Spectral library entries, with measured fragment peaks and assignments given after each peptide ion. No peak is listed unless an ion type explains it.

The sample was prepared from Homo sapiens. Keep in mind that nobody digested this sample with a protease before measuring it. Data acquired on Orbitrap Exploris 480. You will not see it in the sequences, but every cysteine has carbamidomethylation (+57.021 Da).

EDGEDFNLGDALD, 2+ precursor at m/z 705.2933
102.055 20 a1
120.081 30 Imm-F
134.045 34 y1
157.134 24 int(AL-CO)
185.129 26 int(AL)
187.072 27 int(GE)
244.093 38 int(GDA)
247.129 100 y2
286.141 21 int(LGD)
302.098 16 b3
357.178 40 int(LGDA)
400.182 16 int(NLGD)
528.161 34 b5-H2O
546.171 17 b5
675.224 24 b6-H2O
693.237 26 b6
789.271 24 b7-H2O
790.257 32 b7-NH3
807.280 60 b7
902.357 50 b8-H2O
903.338 26 b8-NH3
920.368 37 b8
1074.407 16 b10-H2O
1075.394 18 b10-NH3
1092.412 76 b10
1145.449 20 b11-H2O
1146.429 44 b11-NH3
1163.449 76 b11
Estimated confidence: firm, 99%

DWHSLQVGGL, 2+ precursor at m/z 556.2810
110.071 16 Imm-H
132.102 100 y1
189.123 82 y2
246.145 41 y3
345.213 14 y4
384.179 13 b6^2
421.159 27 b3-H2O
439.173 24 b3
526.204 26 b4
621.280 22 b5-H2O
639.289 23 b5
767.347 87 b6
866.418 56 b7
923.439 35 b8
Estimated confidence: firm, 99%

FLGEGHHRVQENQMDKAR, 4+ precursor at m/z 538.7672
110.072 5 Imm-H
120.081 58 Imm-F
175.120 3 y1
233.165 36 a2
261.160 8 b2
374.252 6 y3
473.729 3 y16^4
473.979 4 y16^4+i
489.278 4 y4
502.000 4 y17^4
502.253 8 y17^4+i
534.263 3 p-H2O^4
534.506 3 p-NH3^4
550.274 4 y13^3
569.282 9 y14^3
612.295 4 y15^3
631.304 100 y16^3
669.000 22 y17^3
687.850 4 y11^2
748.374 3 y6
756.380 10 y12^2
Estimated confidence: firm, 99%

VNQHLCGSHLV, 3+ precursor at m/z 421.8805
110.071 72 Imm-H
214.119 9 b2
231.170 18 y2
243.109 11 int(NQ)
380.165 12 int(NQH)
461.732 25 y8^2
512.282 14 y5
516.756 15 y9-H2O^2
517.248 32 y9-NH3^2
525.763 9 y9^2
565.264 11 b10-NH3^2
574.270 36 y10-NH3^2
582.783 100 y10^2
672.315 23 y6
785.399 26 y7
922.457 21 y8
Estimated confidence: firm, 99%